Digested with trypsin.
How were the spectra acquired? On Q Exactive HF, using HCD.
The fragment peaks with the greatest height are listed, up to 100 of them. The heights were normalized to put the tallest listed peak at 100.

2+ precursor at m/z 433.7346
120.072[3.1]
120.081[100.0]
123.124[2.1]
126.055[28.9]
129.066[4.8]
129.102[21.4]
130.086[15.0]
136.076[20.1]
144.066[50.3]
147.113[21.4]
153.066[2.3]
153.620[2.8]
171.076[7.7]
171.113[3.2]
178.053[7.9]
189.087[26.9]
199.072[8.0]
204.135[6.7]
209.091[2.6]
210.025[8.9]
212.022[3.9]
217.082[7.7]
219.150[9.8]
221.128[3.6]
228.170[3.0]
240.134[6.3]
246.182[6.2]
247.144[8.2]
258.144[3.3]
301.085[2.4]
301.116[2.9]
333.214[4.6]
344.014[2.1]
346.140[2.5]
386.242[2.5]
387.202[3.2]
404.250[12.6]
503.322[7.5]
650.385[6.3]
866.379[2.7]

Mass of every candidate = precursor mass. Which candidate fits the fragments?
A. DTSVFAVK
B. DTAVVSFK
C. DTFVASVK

Choice C (DTFVASVK). b and y ions matched: 4 for A, 3 for B and 7 for C.

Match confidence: 0.99
Marked peaks: imm(F) 120.081; a2 189.087; y1 147.113; y1-H2O 129.102; y1-NH3 130.086; y4 404.250; int. FV-CO 219.150; int. FV 247.144; b2-H2O 199.072; b2 217.082; y5 503.322; y6 650.385; int. VAS-H2O 240.134; y2 246.182; y3 333.214; int. VAS 258.144; int. VA 171.113; y2-H2O 228.170; b3-H2O 346.140; y4-H2O 386.242